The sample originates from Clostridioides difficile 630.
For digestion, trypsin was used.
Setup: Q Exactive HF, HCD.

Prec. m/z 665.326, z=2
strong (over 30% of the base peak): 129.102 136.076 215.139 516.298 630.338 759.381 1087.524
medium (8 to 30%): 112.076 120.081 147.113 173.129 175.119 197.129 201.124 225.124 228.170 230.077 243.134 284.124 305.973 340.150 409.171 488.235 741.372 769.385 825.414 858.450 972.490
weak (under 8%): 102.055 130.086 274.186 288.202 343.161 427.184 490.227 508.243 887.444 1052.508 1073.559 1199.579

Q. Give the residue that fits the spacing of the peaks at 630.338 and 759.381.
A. Between the peaks lies a gap of 129.043, matching glutamate (E), for which the residue mass is 129.043.

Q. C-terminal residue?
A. Arginine, written R.

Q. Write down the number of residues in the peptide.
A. 11 residues long.

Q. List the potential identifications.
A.
  ELDNVENPMIR	almost certain, 99%

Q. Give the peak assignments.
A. y6 at 759.381, y4 at 516.298, a2 at 215.139, y5 at 630.338, y9 at 1087.524, y1 at 175.119, y7 at 858.450, int. DN at 230.077, y8 at 972.490, b2-H2O at 225.124, y6-H2O at 741.372, b3-H2O at 340.150, b2 at 243.134, y2 at 288.202, a1 at 102.055, int. LDN at 343.161

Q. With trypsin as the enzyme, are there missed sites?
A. No, none.

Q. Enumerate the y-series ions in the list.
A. y1, y2, y4, y5, y6, y7, y8 and y9.